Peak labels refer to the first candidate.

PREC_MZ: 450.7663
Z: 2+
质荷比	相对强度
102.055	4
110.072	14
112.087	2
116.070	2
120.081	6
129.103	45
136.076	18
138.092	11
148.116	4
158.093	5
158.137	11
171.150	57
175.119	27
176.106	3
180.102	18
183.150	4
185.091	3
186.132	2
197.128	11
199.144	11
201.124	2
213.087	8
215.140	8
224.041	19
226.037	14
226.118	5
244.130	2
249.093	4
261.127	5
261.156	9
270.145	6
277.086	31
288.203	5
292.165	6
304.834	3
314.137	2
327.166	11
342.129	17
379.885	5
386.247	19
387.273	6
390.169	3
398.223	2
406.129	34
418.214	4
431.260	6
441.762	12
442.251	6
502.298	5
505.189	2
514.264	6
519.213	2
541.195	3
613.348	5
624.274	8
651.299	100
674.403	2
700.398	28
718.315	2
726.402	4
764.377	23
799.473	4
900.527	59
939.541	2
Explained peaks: 900.527 prec, 175.119 y(1), 386.247 y(6)++, 441.762 prec-H2O++, 215.140 a(2), 514.264 b(4), 442.251 prec-NH3++, 387.273 y(3), 502.298 y(4), 288.203 y(2), 158.093 y(1)-NH3, 102.055 a(1), 112.087 immonium R-NH3
Suggested sequence: EIRDVIR [fairly confident, 90%]
Chemical formula: C38H69N13O12; Monoisotopic mass: 899.5189 Da; Mass error: -0.9 ppm; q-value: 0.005; Species: Bacillus subtilis; Measured neutral mass: 899.518 Da; Stretches of unproven order: I2-R3

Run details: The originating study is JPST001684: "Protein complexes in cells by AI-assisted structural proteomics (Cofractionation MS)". Biological source: Bacillus subtilis subsp. subtilis str. 168. Sample conditions: strain: 168. The proteins had been digested by trypsin. For these measurements the instrument was Q Exactive.